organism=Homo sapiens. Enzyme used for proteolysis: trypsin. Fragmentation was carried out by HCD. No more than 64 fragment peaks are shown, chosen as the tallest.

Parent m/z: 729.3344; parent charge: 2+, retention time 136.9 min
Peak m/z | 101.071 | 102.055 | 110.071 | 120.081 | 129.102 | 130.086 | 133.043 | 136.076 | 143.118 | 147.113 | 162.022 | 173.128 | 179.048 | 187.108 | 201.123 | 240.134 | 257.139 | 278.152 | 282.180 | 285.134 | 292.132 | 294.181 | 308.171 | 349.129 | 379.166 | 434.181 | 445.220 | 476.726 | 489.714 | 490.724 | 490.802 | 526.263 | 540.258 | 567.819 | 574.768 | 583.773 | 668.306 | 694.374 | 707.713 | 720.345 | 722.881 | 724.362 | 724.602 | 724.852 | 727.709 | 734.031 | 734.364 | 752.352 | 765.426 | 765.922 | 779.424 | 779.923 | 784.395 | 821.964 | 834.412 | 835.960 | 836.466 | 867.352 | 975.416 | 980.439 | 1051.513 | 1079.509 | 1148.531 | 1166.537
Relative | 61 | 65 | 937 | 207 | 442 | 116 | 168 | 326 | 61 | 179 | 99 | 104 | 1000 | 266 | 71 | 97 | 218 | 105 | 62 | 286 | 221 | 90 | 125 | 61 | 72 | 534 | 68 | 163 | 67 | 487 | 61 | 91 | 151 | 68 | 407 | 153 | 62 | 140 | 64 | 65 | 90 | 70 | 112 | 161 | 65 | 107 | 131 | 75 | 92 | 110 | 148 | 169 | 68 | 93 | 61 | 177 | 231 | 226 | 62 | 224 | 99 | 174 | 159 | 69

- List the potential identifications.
  GIHFC[Carbamidomethyl]HDLVSLC[Carbamidomethyl] (0.99)

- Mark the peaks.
  110.071 immonium H; 120.081 immonium F; 133.043 immonium C(cam); 143.118 a2; 173.128 internal-SL-CO; 179.048 y1; 187.108 internal-VS; 201.123 internal-SL; 257.139 internal-HF-CO; 285.134 internal-HF; 292.132 y2; 308.171 b3; 379.166 y3; 434.181 b7^2+; 490.724 b8^2+; 540.258 b9^2+; 574.768 b10-H2O^2+; 583.773 b10^2+; 867.352 b7; 980.439 b8; 1051.513 a9; 1079.509 b9; 1148.531 b10-H2O; 1166.537 b10

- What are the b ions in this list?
  b3, b7, b8, b9 and b10.

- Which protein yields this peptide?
  Glutaminase kidney isoform, mitochondrial (GLS, O94925), residues 514 to 525.

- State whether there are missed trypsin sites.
  None present.